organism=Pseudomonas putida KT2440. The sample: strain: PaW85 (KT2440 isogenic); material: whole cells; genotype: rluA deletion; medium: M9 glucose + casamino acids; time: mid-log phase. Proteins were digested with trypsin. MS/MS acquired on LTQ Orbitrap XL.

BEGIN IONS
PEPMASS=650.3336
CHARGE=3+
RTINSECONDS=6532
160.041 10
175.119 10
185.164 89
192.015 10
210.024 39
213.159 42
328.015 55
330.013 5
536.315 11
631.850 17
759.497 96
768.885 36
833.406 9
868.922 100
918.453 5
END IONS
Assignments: y1 (175.119), y4 (536.315), y13 2+ (768.885), y14 2+ (833.406), y15 2+ (868.922), y16 2+ (918.453), b2 (213.159), a2 (185.164)
Leading candidate: IVAEGVETDKQQDFLTR
Confidence: 90%
Modifications: none; Molecular formula: C84H137N23O30; Precursor mass error: -5.7 ppm; Intensity explained: 57%; Bonds covered: 6 of 16; Residues whose order the peaks leave open: G5-D13, F14-T16